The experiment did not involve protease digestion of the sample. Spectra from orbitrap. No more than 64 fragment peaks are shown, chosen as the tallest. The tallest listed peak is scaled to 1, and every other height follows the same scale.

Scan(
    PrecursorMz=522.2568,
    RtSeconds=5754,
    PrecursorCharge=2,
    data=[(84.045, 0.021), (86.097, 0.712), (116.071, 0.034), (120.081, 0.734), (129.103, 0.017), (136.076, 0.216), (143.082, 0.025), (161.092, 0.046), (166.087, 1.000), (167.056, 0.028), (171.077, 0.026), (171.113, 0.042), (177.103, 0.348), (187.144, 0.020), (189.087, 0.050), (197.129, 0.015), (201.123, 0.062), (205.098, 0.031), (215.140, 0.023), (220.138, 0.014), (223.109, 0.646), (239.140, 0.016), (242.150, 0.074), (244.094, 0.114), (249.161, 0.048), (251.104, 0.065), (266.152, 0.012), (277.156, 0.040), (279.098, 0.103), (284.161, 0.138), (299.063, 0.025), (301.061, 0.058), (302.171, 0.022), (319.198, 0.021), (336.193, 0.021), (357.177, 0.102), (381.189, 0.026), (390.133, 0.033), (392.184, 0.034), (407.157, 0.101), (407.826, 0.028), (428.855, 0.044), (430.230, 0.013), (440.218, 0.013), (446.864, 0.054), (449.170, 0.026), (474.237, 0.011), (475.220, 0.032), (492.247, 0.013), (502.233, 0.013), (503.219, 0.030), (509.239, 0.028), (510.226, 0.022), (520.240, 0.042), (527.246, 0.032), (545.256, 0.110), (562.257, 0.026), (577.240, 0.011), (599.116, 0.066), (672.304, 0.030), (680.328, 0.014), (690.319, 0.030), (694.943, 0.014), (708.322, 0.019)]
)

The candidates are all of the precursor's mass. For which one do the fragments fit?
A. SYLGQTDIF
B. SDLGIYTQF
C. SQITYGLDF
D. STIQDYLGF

D fits best.

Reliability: 99%
Assigned peaks:
166.087,y1
223.109,y2
336.193,y3
189.087,b2
302.171,b3
430.230,b4
545.256,b5
708.322,b6
205.098,y2-H2O
171.077,b2-H2O
284.161,b3-H2O
527.246,b5-H2O
161.092,a2
680.328,a6
171.113,internal LG
187.144,internal TI-CO
197.129,internal TI-H2O
215.140,internal TI
242.150,internal IQ
244.094,internal QD
249.161,internal YL-CO
251.104,internal DY-CO
277.156,internal YL
279.098,internal DY
357.177,internal IQD
392.184,internal DYL
407.157,internal QDY
520.240,internal IQDY
84.045,immonium Q-NH3
86.097,immonium L/I
120.081,immonium F
136.076,immonium Y